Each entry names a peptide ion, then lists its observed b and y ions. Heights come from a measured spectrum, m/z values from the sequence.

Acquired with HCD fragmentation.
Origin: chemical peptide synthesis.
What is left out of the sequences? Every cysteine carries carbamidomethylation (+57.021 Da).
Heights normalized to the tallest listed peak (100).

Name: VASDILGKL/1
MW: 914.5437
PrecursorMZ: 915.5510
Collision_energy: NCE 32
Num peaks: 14
171.11 23 b2
258.14 7 b3
260.20 24 y2
317.22 50 y3
373.17 100 b4
430.30 58 y4
486.26 84 b5
543.39 17 y5
599.34 22 b6
656.36 11 b7
658.41 6 y6
745.45 12 y7
784.46 11 b8
816.48 5 y8

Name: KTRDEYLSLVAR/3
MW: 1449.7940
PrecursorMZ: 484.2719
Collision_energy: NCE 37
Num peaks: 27
175.12 31 y1
193.63 1 b3^2+
229.66 1 y4^2+
246.16 16 y2
251.14 2 b4^2+
273.17 1 y5^2+
315.66 5 b5^2+
345.22 44 y3
386.25 2 b3
397.20 9 b6^2+
453.74 3 b7^2+
458.31 32 y4
497.25 1 b8^2+
501.28 7 b4
545.34 100 y5
603.33 2 b10^2+
611.33 2 y10^2+
630.32 16 b5
658.42 16 y6
661.86 14 y11^2+
793.38 14 b6
821.49 2 y7
906.47 2 b7
950.53 1 y8
993.50 2 b8
1065.56 1 y9
1106.58 1 b9

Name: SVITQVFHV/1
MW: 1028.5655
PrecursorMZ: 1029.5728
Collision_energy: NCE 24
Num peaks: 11
255.15 21 y2
300.19 4 b3
402.21 35 y3
501.28 18 y4
529.30 12 b5
628.37 38 b6
629.34 7 y5
730.39 16 y6
775.43 25 b7
843.47 7 y7
912.49 100 b8

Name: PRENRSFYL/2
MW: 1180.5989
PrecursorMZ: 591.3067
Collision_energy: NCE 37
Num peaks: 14
132.10 37 y1
254.16 53 b2
295.17 68 y2
327.18 79 b5^2+
370.69 28 b6^2+
383.20 18 b3
444.23 23 b7^2+
497.25 24 b4
525.76 35 b8^2+
542.78 25 y8^2+
685.37 12 y5
799.41 53 y6
928.45 100 y7
1050.51 13 b8

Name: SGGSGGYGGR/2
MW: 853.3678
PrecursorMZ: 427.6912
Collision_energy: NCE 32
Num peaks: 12
145.06 68 b2
175.12 40 y1
202.08 36 b3
232.14 6 y2
289.16 40 y3
327.15 3 y7^2+
452.23 32 y4
509.25 60 y5
566.27 100 y6
653.30 46 y7
710.32 56 y8
767.34 22 y9